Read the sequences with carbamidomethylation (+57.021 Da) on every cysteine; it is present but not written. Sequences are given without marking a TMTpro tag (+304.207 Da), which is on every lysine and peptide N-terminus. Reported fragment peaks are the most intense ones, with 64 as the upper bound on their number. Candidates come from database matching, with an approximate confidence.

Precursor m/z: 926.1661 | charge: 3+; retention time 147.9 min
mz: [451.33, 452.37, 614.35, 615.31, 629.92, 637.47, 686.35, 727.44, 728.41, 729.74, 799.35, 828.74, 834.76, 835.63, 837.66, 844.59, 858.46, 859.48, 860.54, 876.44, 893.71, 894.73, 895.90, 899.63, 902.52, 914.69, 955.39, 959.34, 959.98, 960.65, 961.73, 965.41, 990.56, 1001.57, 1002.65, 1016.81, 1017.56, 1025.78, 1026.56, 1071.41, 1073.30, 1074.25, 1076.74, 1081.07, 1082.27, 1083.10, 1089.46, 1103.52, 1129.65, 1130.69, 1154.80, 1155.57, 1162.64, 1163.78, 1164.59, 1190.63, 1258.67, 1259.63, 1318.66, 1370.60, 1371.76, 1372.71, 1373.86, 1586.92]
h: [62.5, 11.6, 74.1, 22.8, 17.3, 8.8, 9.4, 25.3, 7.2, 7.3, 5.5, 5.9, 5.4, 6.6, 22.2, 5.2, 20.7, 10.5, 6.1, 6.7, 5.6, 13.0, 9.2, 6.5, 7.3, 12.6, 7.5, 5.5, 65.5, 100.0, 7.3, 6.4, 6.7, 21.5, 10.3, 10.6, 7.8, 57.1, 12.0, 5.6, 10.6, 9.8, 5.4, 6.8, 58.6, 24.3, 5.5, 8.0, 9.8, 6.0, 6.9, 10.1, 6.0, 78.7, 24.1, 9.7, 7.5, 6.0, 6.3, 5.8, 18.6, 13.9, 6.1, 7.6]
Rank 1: QLENLVQELSQSNMMLYK 99%
Formula: C109[13C]14H204N26[15N]4O37S2
Calculated monoisotopic mass: 2775.4796 Da
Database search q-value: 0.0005
Species: Homo sapiens
Order taken from the database: Q1-L5
Identified fragments: 451.33 y(1) | 614.35 y(2) | 727.44 y(3) | 858.46 y(4) | 1103.52 y(6) | 1190.63 y(7) | 1318.66 y(8) | 902.52 b(5) | 1001.57 b(6) | 1129.65 b(7) | 1258.67 b(8) | 629.92 b(8)^2 | 1371.76 b(9) | 686.35 b(9)^2 | 1586.92 b(11) | 837.66 b(12)^2 | 894.73 b(13)^2 | 959.98 b(14)^2 | 1025.78 b(15)^2 | 1082.27 b(16)^2 | 1163.78 b(17)^2 | 1073.30 b(16)-18^2 | 452.37 y(1) isotope | 615.31 y(2) isotope | 728.41 y(3) isotope | 859.48 y(4) isotope | 1002.65 b(6) isotope | 1130.69 b(7) isotope | 1259.63 b(8) isotope | 1372.71 b(9) isotope

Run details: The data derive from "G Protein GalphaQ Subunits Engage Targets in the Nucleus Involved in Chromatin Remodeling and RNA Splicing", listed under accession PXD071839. The sample material stems from Homo sapiens. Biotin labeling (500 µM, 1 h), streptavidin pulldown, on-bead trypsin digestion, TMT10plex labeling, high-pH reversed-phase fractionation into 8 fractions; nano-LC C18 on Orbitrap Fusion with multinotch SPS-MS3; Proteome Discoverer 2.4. Sample conditions: strain: HEK293A; material: cells; extract: streptavidin pulldown of biotinylated proteins; multiplexed conditions: Galphaq(Q209L)-TurboID, Galphaq(wild type)-TurboID, TurboID-CaaX control. Peptides were produced with trypsin as the protease. Instrument and fragmentation method: Orbitrap Fusion, CID. Fragments were measured at unit resolution, so match them within 0.5 m/z.